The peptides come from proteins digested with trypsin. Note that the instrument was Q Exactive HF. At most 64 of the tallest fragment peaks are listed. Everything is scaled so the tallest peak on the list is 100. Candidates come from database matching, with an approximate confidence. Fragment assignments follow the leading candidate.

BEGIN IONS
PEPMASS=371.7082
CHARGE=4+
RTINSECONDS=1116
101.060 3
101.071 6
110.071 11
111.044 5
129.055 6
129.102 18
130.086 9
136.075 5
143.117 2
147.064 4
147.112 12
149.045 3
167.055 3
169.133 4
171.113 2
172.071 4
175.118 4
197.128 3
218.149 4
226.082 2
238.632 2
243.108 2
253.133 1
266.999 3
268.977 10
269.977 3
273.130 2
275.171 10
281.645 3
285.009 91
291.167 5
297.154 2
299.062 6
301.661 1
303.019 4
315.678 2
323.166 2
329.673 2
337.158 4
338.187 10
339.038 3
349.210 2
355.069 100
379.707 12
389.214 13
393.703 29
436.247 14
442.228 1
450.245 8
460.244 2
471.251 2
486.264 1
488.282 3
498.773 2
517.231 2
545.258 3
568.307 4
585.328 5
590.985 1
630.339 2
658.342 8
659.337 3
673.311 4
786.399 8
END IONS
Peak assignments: 147.11 is y(1) | 218.15 is y(2) | 275.17 is y(3) | 389.21 is y(4) | 488.28 is y(5) | 585.33 is y(6) | 171.11 is b(2) | 658.34 is b(6) | 329.67 is b(6)++ | 786.40 is b(7) | 393.70 is b(7)++ | 450.25 is b(8)++ | 498.77 is b(9)++ | 129.10 is y(1)-H2O | 130.09 is y(1)-NH3 | 471.25 is y(5)-NH3 | 568.31 is y(6)-NH3 | 143.12 is a(2) | 243.11 is internal NGA | 101.07 is immonium Q | 110.07 is immonium H
Candidate: LGVNHHQIPVNGAK
Chance of being right: 0.99
Modifications: none
Theoretical neutral mass: 1482.8055 Da
Share of listed intensity explained: 31%
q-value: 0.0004
Measured neutral mass: 1482.804 Da